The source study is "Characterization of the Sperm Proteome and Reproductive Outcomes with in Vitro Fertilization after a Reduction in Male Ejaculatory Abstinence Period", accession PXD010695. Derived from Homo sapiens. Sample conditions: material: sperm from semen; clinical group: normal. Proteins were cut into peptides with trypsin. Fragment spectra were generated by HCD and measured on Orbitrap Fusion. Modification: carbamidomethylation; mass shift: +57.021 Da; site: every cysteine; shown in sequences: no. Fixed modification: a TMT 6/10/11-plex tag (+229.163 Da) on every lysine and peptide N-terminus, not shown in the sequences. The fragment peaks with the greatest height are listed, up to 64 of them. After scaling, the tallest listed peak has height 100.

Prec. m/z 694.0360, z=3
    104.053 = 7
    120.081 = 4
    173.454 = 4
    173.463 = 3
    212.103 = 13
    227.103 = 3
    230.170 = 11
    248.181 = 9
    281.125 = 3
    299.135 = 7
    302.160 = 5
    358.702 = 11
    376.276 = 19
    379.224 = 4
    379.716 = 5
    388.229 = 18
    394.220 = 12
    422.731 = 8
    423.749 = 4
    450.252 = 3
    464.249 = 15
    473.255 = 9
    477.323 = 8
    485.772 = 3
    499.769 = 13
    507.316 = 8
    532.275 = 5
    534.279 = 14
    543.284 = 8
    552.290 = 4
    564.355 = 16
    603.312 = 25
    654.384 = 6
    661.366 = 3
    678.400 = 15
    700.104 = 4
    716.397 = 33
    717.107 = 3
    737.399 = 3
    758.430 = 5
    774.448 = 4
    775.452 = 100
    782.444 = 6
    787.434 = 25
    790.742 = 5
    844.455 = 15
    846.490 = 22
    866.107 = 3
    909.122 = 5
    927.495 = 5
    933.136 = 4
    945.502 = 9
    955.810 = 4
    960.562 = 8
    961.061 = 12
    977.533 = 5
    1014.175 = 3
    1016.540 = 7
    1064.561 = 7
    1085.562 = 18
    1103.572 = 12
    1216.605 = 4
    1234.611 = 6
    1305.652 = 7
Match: GNMALAGTASMAPNSTK, probability 0.99
Modifications: only the fixed ones | Calculated mass: 2079.0858 Da | Mass error: +0.2 ppm | Bond coverage: 14 of 16 | From protein: Golgi-associated RAB2 interactor protein 4 (GARIN4, Q8IYT1) | Protein positions: 325-341 | Taxon: Homo sapiens | Precursor neutral mass: 2079.086 Da | Order not fixed by the main ion series: G1-M3
Identified fragments:
376.276 y1 +K
477.323 y2 +T
564.355 y3 +S
678.400 y4 +N
775.452 y5 +P
388.229 y5++
846.490 y6 +A
423.749 y6++
977.533 y7 +M
1064.561 y8 +S
532.275 b3 +GNM
603.312 b4 +A
716.397 b5 +L
787.434 b6 +A
844.455 b7 +G
945.502 b8 +T
1016.540 b9 +A
1103.572 b10 +S
1234.611 b11 +M
1305.652 b12 +A
661.366 y4-NH3
758.430 y5-NH3
379.224 y5-H2O++
379.716 y5-NH3++
927.495 b8-H2O
1085.562 b10-H2O
1216.605 b11-H2O
212.103 internal PN
281.125 internal PNS-H2O
299.135 internal PNS
104.053 immonium M
230.170 intact tag